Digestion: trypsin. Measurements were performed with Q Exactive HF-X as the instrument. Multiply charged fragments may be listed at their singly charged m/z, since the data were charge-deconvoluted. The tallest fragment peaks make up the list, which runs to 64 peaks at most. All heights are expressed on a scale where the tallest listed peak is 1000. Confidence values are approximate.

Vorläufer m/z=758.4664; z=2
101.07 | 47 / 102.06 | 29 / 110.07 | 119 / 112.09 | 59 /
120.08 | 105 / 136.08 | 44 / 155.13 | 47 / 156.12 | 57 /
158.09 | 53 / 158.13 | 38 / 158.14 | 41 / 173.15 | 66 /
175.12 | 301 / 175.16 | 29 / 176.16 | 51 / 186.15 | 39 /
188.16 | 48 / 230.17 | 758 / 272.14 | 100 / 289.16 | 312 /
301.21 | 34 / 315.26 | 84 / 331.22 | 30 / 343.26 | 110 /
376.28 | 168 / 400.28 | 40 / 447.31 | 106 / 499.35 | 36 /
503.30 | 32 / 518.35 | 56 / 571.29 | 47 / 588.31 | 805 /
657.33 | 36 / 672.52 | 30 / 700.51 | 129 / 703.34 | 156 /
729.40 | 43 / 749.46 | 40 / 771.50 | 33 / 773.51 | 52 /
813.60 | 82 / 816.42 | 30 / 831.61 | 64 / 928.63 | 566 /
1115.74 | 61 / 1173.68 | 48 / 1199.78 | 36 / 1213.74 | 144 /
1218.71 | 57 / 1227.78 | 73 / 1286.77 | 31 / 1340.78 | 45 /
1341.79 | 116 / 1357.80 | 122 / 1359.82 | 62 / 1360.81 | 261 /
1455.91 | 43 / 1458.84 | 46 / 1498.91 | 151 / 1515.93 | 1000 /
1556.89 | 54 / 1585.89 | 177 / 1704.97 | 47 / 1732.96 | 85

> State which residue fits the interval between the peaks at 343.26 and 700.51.
The spacing comes out at 357.25. That corresponds to lysine (K) with a TMT 6/10/11-plex tag, residue mass 357.26.

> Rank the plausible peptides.
[+229.1629]-IK[+229.1629]LN[+0.9840]GLENR [99%]

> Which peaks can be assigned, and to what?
[(102.06, "immonium E"), (112.09, "immonium R-NH3"), (158.09, "y1-NH3"), (175.12, "y1"), (230.17, "intact tag"), (272.14, "y2-NH3"), (289.16, "y2"), (315.26, "a1"), (343.26, "b1"), (571.29, "y5-NH3"), (588.31, "y5"), (672.52, "a2"), (700.51, "b2"), (703.34, "y6"), (749.46, "prec-H2O 2+"), (813.60, "b3"), (816.42, "y7"), (928.63, "b4"), (1173.68, "y8"), (1199.78, "a7"), (1227.78, "b7"), (1515.93, "prec")]

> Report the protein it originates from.
Filamin-B (FLNB, O75369), residues 947 to 955.

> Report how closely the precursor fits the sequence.
The m/z calculates to 758.4666, so the error is -0.2 ppm.

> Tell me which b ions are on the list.
b1, b2, b3, b4 and b7.